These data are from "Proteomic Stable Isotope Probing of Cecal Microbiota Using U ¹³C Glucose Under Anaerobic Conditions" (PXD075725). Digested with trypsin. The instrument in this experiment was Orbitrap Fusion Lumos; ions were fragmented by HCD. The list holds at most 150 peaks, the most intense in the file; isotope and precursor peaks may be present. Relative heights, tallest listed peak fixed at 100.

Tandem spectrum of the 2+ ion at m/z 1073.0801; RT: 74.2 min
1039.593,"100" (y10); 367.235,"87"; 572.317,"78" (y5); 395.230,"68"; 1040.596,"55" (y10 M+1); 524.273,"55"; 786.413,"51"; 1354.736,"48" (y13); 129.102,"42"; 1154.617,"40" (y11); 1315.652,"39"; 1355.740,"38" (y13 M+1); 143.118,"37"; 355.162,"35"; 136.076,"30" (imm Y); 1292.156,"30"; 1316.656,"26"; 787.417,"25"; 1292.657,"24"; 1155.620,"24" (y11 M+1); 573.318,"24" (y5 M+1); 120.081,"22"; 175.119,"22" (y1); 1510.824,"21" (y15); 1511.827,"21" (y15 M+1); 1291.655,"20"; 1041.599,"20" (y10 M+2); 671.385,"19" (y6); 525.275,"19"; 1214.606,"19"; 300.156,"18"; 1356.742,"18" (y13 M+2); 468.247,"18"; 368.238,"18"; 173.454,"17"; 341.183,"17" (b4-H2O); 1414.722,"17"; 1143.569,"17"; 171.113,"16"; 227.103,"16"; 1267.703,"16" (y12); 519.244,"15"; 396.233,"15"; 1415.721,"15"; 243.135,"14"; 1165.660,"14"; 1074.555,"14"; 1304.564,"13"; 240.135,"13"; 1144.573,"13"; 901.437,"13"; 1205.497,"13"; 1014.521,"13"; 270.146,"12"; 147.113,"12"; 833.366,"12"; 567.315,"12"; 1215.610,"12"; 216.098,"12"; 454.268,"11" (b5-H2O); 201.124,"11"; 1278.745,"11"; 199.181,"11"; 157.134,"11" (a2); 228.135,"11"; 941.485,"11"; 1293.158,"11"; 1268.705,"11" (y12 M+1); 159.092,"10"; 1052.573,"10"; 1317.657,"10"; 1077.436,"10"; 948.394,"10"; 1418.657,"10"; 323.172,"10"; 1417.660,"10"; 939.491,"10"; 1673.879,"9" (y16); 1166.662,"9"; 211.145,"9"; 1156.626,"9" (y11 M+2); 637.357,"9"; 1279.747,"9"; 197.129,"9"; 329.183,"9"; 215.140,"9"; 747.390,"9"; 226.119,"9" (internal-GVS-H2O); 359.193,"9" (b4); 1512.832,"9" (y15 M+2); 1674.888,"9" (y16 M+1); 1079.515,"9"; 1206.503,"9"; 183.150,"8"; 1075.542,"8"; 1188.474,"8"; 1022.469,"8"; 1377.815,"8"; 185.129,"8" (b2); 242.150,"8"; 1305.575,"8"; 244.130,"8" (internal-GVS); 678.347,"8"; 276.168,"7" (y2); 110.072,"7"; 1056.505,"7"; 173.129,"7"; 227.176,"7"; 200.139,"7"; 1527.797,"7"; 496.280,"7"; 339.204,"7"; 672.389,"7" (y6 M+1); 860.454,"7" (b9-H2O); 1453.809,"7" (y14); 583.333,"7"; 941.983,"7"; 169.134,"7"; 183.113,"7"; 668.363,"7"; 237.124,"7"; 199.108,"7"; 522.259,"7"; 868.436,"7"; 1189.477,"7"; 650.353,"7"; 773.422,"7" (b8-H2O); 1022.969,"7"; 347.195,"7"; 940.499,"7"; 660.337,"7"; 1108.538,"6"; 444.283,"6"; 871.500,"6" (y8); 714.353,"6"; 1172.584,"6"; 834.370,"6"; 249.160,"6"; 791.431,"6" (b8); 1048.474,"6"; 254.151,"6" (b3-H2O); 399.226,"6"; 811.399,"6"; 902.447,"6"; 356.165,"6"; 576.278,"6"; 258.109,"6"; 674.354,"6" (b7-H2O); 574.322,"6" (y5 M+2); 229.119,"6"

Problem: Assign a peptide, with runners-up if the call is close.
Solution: AISSLYGVSIDPASIVPQATR
Chance of being right: 99%

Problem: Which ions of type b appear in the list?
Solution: b2, b4 and b8.

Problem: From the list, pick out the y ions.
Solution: y1, y2, y5, y6, y8, y10, y11, y12, y13, y14, y15 and y16.

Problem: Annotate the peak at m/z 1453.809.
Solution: You are looking at y14 at m/z 1453.809, which corresponds to the last 14 residues (VSIDPASIVPQATR), charge 1+.

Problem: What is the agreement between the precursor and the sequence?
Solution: Referenced to the computed m/z of 1073.0811, the error is -1.0 ppm.